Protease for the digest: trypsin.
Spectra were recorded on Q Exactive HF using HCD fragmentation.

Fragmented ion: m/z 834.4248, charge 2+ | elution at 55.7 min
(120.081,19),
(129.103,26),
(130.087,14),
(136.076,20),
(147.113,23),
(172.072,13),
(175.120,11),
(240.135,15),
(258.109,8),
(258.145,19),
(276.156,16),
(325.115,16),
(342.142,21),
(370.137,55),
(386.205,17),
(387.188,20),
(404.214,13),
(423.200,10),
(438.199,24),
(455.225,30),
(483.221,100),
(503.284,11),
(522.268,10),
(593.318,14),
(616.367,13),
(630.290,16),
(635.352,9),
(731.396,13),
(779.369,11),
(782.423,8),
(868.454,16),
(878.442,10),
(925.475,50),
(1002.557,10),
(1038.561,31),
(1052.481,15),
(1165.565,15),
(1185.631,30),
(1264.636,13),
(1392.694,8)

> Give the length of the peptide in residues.
Residue count: 15.

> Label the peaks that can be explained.
- immonium F, 120.081
- y1-H2O, 129.103
- y1-NH3, 130.087
- y1, 147.113
- GN internal, 172.072
- QE internal, 258.109
- y2-H2O, 258.145
- y2, 276.156
- a4, 342.142
- b4, 370.137
- y3-H2O, 386.205
- y3-NH3, 387.188
- y3, 404.214
- LGHD internal, 423.200
- a5, 455.225
- b5, 483.221
- y4, 503.284
- y10(2+), 593.318
- y5, 616.367
- b6, 630.290
- y6, 731.396
- y7, 868.454
- y8, 925.475
- y9, 1038.561
- b10, 1052.481
- b11, 1165.565
- y10, 1185.631
- b12, 1264.636
- b13, 1392.694

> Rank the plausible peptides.
(pyro)-QSGNIFLGHDLVQEK (prob. 0.99)

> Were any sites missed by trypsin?
No site was missed.